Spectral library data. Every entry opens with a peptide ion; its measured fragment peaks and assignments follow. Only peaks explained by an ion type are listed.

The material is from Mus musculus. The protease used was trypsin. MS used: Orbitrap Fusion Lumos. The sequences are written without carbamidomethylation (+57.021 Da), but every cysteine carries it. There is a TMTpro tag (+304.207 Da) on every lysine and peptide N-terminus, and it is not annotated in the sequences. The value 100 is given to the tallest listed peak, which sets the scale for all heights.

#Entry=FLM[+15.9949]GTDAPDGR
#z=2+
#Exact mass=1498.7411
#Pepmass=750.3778
n	m/e	Intensity	annotation
1	992.538	6	b7-CH4SO
2	985.494	4	b6
3	984.474	9	y10-CH4SO
4	921.497	16	b6-CH4SO
5	788.350	7	y8
6	718.378	32	precursor-CH4SO 2+
7	714.301	4	y7-NH3
8	630.287	7	y6
9	565.365	13	b2
10	537.371	7	a2
11	515.256	95	y5
12	498.232	11	y5-NH3
13	452.282	29	b1
14	444.219	9	y4
15	427.193	15	y4-NH3
16	424.287	32	a1
17	330.140	7	y3-NH3
18	305.214	39	cleaved tag
19	270.108	6	int(PDG)
20	232.140	100	y2
21	217.082	4	int(TD)
22	213.087	6	int(PD)
23	175.119	24	y1
24	158.092	10	y1-NH3
25	120.081	9	F immonium
END
Assignment confidence: 0.99

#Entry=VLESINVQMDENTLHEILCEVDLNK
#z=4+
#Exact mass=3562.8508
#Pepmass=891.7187
n	m/e	Intensity	annotation
1	2383.254	8	b18
2	2270.161	20	b17
3	2157.077	51	b16
4	2028.033	14	b15
5	1187.692	8	b8
6	1059.635	33	b7
7	960.567	39	b6
8	846.524	22	b5
9	828.515	7	b5-H2O
10	793.473	34	y4
11	733.440	50	b4
12	715.430	25	b4-H2O
13	678.446	17	y3
14	646.408	25	b3
15	565.362	55	y2
16	548.334	6	y2-NH3
17	517.366	15	b2
18	451.319	100	y1
19	404.282	46	b1
20	380.192	11	int(LHE)
21	376.287	8	a1
22	305.214	24	cleaved tag
23	110.071	7	H immonium
END
Assignment confidence: 0.99

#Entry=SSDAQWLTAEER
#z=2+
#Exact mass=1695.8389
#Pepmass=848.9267
n	m/e	Intensity	annotation
1	1103.546	100	y9
2	979.479	10	b6
3	904.452	12	y7
4	793.400	53	b5
5	765.407	5	a5
6	718.375	14	y6
7	665.342	19	b4
8	605.288	8	y5
9	594.305	27	b3
10	504.241	13	y4
11	487.214	5	y4-NH3
12	402.160	5	int(SDAQ)
13	392.246	14	b1
14	305.214	17	cleaved tag
15	304.161	41	y2
16	287.134	8	y2-NH3
17	175.118	88	y1
18	159.091	26	W immonium
19	158.092	17	y1-NH3
20	157.108	6	y1-H2O
21	112.087	6	R-NH3 immonium
END
Assignment confidence: 0.99

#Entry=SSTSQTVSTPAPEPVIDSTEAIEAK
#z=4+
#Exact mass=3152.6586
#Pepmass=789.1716
n	m/e	Intensity	annotation
1	1165.599	13	b9-H2O
2	1152.645	19	y8
3	1082.566	8	b8
4	1064.550	10	b8-H2O
5	995.530	19	b7
6	896.463	37	b6
7	878.452	100	b6-H2O
8	835.520	20	y5
9	795.415	46	b5
10	764.482	32	y4
11	667.356	33	b4
12	651.398	69	y3
13	649.346	14	b4-H2O
14	633.388	6	y3-H2O
15	580.325	36	b3
16	576.827	12	y8 2+
17	562.315	20	b3-H2O
18	522.356	78	y2
19	479.278	9	b2
20	451.319	100	y1
21	425.239	29	int(PVID)
22	423.223	13	int(PEPV)
23	395.192	12	int(PAPE)
24	324.155	13	int(PEP)
25	305.214	23	cleaved tag
26	270.144	13	int(TPA)
27	243.133	7	int(IE)
28	227.102	29	int(PE)
29	199.107	12	int(TP)
30	197.128	19	int(PV)
31	169.133	20	int(PV-CO)
32	169.097	11	int(PA)
33	141.102	8	int(PA-CO)
END
Assignment confidence: 0.99